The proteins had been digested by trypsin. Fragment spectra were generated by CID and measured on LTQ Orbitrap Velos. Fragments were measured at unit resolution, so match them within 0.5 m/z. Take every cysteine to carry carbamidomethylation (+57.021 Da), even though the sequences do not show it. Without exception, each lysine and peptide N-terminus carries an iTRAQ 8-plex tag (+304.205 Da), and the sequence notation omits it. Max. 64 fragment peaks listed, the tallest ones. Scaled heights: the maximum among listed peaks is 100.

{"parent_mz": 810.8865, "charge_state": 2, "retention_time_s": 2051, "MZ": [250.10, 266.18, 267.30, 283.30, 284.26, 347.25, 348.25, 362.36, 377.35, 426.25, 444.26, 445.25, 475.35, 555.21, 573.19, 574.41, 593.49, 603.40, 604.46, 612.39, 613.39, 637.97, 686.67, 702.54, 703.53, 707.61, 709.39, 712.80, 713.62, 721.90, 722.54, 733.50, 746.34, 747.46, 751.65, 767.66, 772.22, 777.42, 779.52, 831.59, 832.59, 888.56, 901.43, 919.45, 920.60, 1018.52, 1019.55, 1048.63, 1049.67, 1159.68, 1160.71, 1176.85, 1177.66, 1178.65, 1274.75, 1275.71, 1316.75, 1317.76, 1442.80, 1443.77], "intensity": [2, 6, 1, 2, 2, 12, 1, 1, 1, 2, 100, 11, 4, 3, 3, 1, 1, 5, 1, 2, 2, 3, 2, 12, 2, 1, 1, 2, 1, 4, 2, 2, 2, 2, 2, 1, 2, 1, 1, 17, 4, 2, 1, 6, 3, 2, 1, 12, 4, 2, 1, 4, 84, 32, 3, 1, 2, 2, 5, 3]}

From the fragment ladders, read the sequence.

The neutral mass calculated from the precursor m/z 810.8865 and charge 2+ is 1619.758 Da.

y ladder from the C-terminus, baseline water + proton = 19.018:
y 347.25: +328.23 = residues left unassigned
y 444.26: +97.01 = P
y 573.19: +128.93 = E
y 919.45: +346.26 = a gap, perhaps C(+57.02) + W
Mass difference, last y ion to MH+: 701.32 = residues left unassigned

b series | from N-terminus | start H+ (1.007):
b2 475.35: +474.34 = a gap, perhaps A + V, or G + L/I, after taking off the terminal +304.21
b3 603.40: +128.05 = Q
b4 702.54: +99.14 = V
b5 831.59: +129.05 = E
b6 888.56: +56.97 = G
b7 1048.63: +160.07 = C(+57.02)
b8 1177.66: +129.03 = E
b9 1274.75: +97.09 = P
b11 1442.80: +168.05 = a gap, perhaps A + P
Final b -> MH+ less water: 159.96 = C(+57.02)

Combined: <474.34>QVEGCEP<168.05>C. These steps give only the mass of each gap.

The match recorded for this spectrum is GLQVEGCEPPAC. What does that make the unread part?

Gap 474.34 -> [iTRAQ8plex]-GL (474.311)
Gap 168.05 -> PA (168.090)
Total: 1619.759 Da calculated, 1619.758 Da from the precursor.

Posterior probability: 99%
Assignments: y3 347.25; y4 444.26; y5 573.19; y8 919.45; b2 475.35; b3 603.40; b4 702.54; b5 831.59; b6 888.56; b7 1048.63; b8 1177.66; b9 1274.75; b11 1442.80; y5-H2O 555.21; b8-H2O 1159.68; y4 13C 445.25; b3 13C 604.46; b4 13C 703.53; b5 13C 832.59; y8 13C 920.60; b7 13C 1049.67; b8 13C 1178.65; b9 13C 1275.71; b11 13C 1443.77